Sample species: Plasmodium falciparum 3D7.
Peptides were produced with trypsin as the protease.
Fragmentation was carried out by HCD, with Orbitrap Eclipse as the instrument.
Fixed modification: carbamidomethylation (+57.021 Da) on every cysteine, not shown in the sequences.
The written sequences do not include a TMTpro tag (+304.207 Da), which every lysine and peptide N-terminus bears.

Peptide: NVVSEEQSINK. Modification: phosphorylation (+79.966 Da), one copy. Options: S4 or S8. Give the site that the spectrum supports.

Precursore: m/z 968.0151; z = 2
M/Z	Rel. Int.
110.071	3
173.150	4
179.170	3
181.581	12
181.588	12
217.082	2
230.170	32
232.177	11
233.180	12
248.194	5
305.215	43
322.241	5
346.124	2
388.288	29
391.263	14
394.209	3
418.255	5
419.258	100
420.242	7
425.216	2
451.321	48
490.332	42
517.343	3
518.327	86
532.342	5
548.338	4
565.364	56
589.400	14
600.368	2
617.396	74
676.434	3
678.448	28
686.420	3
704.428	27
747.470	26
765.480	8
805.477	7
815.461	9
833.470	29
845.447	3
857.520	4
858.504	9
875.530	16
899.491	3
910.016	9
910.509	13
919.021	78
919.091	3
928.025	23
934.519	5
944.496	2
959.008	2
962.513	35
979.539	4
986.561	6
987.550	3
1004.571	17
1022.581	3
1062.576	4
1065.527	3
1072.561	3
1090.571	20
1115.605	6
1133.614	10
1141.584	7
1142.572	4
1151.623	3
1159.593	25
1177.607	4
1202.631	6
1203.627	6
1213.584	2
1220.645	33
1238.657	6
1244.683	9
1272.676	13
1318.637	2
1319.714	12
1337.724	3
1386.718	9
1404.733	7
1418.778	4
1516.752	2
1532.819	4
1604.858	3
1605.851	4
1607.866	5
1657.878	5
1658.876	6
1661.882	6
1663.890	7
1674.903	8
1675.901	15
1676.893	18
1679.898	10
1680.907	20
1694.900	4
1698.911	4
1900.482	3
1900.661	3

A modification at S8 accounts for b_4 at 704.428, b_5 at 833.470 and b_6 at 962.513, whereas one at S4 does not. The modification is placed on S8, which gives NVVSEEQS[Phospho]INK.

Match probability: 0.90
Peaks accounted for: b_1 at 419.258 | b_2 at 518.327 | prec-H3PO4++ at 919.021 | b_3 at 617.396 | y_2 at 565.364 | y_1 at 451.321 | intact tag at 305.215 | a_2 at 490.332 | b_6 at 962.513 | y_8-H3PO4 at 1220.645 | b_5 at 833.470 | y_3 at 678.448 | b_4 at 704.428 | y_4-H3PO4 at 747.470 | b_8-H3PO4 at 1159.593 | b_7 at 1090.571 | y_6-H3PO4 at 1004.571 | y_5-H3PO4 at 875.530 | a_3 at 589.400 | a_1 at 391.263 | b_9-H3PO4 at 1272.676 | y_9-H3PO4 at 1319.714 | y_7-H3PO4 at 1133.614 | b_10-H3PO4 at 1386.718 | b_5-H2O at 815.461 | a_5 at 805.477 | a_6 at 934.519 | y_2-NH3 at 548.338 | a_7 at 1062.576 | y_10-H3PO4 at 1418.778 | b_4-H2O at 686.420 | y_4 at 845.447 | a_4 at 676.434 | b_7-H2O at 1072.561 | y_10 at 1516.752 | y_7-H2O at 1213.584 | b_6-H2O at 944.496 | b_3-NH3 at 600.368 | prec-H2O++ at 959.008 | SE internal at 217.082 | SEE internal at 346.124